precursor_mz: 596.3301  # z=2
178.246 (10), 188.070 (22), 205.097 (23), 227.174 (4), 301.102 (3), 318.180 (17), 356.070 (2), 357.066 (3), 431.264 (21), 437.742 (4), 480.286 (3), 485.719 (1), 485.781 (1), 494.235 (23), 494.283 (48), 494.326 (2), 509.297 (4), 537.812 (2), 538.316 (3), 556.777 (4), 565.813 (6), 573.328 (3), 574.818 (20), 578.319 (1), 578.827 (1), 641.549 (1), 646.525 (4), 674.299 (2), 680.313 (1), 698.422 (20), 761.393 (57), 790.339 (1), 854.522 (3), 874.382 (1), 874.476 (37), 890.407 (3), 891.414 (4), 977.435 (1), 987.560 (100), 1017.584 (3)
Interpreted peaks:
y1 +W: 205.097
y2 +L: 318.180
y3 +L: 431.264
y6 +PGI: 698.422
y7 +R: 854.522
y8 +Y: 1017.584
y8 2+: 509.297
b4: 494.235
b7 +PGI: 761.393
b8 +L: 874.476
b8 2+: 437.742
b9 +L: 987.560
b9 2+: 494.283
int(IL): 227.174
Peptide call: SSYRPGILLW
Estimated probability: 0.99
Mods: none; Elemental formula: C57H86N14O14; Share of listed intensity explained: 78%; Backbone bonds with an ion: 6 of 9; Observed mass: 1190.646 Da; Residues whose order the peaks leave open: P5-I7

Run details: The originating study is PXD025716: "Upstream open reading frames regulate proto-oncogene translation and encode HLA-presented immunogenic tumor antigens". Biological source: Homo sapiens. Experimental condition: material: CD34-enriched hematopoietic progenitor cells from mobilized blood; clinical group: benign (no hematological malignancy); extract: HLA class I peptides (W6/32 immunoaffinity); method: nano-LC-MS/MS, Orbitrap Fusion Lumos, CID, positive. The spectra come from peptides that were not subjected to protease digestion. Fragmented by CID.